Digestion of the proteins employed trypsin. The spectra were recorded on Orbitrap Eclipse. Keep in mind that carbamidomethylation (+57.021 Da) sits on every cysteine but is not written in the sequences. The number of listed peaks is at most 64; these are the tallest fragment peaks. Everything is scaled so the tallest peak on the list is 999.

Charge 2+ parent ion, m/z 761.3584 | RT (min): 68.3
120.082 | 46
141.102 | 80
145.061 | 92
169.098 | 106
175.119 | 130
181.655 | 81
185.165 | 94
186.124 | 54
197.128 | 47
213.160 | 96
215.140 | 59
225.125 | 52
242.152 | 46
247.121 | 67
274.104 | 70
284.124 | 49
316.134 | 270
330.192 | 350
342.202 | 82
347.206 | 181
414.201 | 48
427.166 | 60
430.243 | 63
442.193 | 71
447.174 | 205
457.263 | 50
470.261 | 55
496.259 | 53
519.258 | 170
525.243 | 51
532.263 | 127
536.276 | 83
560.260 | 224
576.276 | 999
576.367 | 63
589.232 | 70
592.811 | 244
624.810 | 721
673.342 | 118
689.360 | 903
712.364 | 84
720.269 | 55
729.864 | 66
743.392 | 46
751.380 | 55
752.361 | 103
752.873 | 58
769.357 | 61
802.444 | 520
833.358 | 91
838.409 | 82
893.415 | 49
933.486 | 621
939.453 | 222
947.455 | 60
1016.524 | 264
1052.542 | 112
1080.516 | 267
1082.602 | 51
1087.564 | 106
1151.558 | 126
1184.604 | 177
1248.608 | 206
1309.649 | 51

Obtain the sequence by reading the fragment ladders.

Precursor neutral mass is 1520.702 Da (m/z 761.3584, charge state 2+).

y ions: C-terminus first, starting mass water plus a proton (19.018):
y1 175.119: +156.101 = R
y3 347.206: +172.087 = maybe A + T; order not shown
y5 519.258: +172.052 = maybe D + G; order not shown
y6 576.276: +57.018 = G
y7 689.360: +113.084 = L/I
y8 802.444: +113.084 = L/I
y9 933.486: +131.042 = M
y10 1080.516: +147.030 = M(+15.99)
y11 1151.558: +71.042 = A
y12 1248.608: +97.050 = P
MH+ - last y ion: 273.10 = maybe C(+57.02) + L/I, or S + W; order not shown

The b ladder begins at 1.007 (a proton) and is read from the N-terminus:
b2 145.061: +144.054 = maybe G + S; order not shown
b3 274.104: +129.043 = E
b5 442.193: +168.089 = maybe A + P; order not shown
b6 589.232: +147.039 = M(+15.99)
b7 720.269: +131.037 = M
b8 833.358: +113.089 = L/I

Combined: <gap 144.054>EPAM[Oxidation]MLLG<gap 172.052><gap 172.087>R. These steps give only the mass of each gap. L is written for L/I.

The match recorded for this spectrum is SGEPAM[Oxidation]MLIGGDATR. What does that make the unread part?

The gap of 144.054 is SG, calculated 144.053.
The gap of 172.052 is GD, calculated 172.048.
The gap of 172.087 is AT, calculated 172.085.
Peptide mass: 1520.696 Da (calculated).

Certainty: 0.99
What each peak is:
* 175.119 = y(1) +R
* 347.206 = y(3) +AT
* 519.258 = y(5) +GD
* 576.276 = y(6) +G
* 689.360 = y(7) +I
* 802.444 = y(8) +L
* 933.486 = y(9) +M
* 1080.516 = y(10) +M[Oxidation]
* 1151.558 = y(11) +A
* 1248.608 = y(12) +P
* 624.810 = y(12)^2
* 145.061 = b(2) +SG
* 274.104 = b(3) +E
* 442.193 = b(5) +PA
* 589.232 = b(6) +M[Oxidation]
* 720.269 = b(7) +M
* 833.358 = b(8) +L
* 1016.524 = y(10)-64
* 1087.564 = y(11)-64
* 592.811 = y(12)-64^2
* 769.357 = b(8)-64
* 414.201 = a(5)
* 752.361 = precursor-18^2
* 141.102 = PA-28 internal
* 169.098 = PA internal
* 284.124 = GEP internal
* 316.134 = PAM[Oxidation] internal
* 447.174 = PAM[Oxidation]M internal
* 560.260 = PAM[Oxidation]ML internal
* 673.342 = PAM[Oxidation]MLI internal